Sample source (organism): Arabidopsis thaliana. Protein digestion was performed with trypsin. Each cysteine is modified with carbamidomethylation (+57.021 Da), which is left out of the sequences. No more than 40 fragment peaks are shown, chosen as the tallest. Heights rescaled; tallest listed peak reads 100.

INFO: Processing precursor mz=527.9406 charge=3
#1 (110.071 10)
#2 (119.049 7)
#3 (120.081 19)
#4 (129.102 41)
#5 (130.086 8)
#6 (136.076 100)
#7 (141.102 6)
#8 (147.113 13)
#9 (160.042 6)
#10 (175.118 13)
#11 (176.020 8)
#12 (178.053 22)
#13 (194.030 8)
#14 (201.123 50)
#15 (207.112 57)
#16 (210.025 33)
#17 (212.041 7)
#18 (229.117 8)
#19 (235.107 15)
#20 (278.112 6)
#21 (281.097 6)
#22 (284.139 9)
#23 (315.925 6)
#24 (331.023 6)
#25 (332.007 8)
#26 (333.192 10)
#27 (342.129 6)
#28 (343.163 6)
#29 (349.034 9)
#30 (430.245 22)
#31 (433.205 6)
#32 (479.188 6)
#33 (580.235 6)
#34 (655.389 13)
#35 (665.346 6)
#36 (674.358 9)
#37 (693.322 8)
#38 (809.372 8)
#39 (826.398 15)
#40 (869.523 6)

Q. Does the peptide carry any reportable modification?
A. No, nothing to report.

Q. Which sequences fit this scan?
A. {"YAPEDHTLPKPWK": 0.99}

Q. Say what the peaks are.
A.
  136.08 Imm-Y
  207.11 a2
  129.10 y1-H2O
  430.25 y3
  235.11 b2
  147.11 y1
  655.39 y5
  333.19 y2
  110.07 Imm-H
  674.36 y11++
  284.14 int PW
  130.09 y1-NH3
  693.32 int PEDHTL
  479.19 int PEDH
  869.52 y7
  580.24 int PEDHT
  665.35 y11-H2O++
  342.13 int PED

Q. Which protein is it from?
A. DEAD-box ATP-dependent RNA helicase 14 (RH14, Q8H136), residues 12 to 24 (not unique: other genes encoding it, 3).

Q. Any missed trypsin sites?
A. None.

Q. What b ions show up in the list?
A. b2.

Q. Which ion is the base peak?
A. The signal at m/z 136.076 corresponds to Imm-Y, namely the immonium ion of tyrosine.